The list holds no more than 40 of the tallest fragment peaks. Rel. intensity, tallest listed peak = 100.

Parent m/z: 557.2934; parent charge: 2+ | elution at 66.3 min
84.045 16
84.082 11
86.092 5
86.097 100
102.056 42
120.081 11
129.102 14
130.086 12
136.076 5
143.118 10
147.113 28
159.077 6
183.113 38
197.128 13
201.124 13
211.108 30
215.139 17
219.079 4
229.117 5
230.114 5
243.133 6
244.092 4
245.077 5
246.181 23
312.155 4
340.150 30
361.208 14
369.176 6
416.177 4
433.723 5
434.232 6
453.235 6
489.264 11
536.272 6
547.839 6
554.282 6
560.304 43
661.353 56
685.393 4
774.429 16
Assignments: 147.113 [y1]; 246.181 [y2]; 361.208 [y3]; 489.264 [y4]; 560.304 [y5]; 661.353 [y6]; 774.429 [y7]; 211.108 [b2]; 340.150 [b3]; 453.235 [b4]; 554.282 [b5]; 129.102 [y1-H2O]; 130.086 [y1-NH3]; 536.272 [b5-H2O]; 84.045 [a1]; 183.113 [a2]; 312.155 [a3]; 197.128 [internal-LT-H2O]; 201.124 [internal-VE-CO]; 215.139 [internal-LT]; 229.117 [internal-VE]; 243.133 [internal-EL]; 244.092 [internal-QD]; 416.177 [internal-TAQD]; 84.082 [imm(K-NH3)]; 86.097 [imm(L/I)]; 102.056 [imm(E)]
First choice: (pyro)-QVELTAQDVK (0.99)
Modified residues: cyclisation to pyroglutamate on the N-terminus
Formula: C48H80N12O18
Monoisotopic mass: 1112.5714 Da
Protein: Nitric oxide-associated protein 1 (NOA1, Q8NC60)
Residues: 480-489
Species: Homo sapiens
Neutral mass: 1112.572 Da
Residues the ladder does not order: Q1-V2

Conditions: Species of origin: Homo sapiens. Recorded for this sample: material: erythroid cells differentiated from umbilical cord blood; fraction: SCX fraction 1; method: label-free, Q Exactive. Protein digestion was performed with trypsin. MS2 fragmentation method: HCD.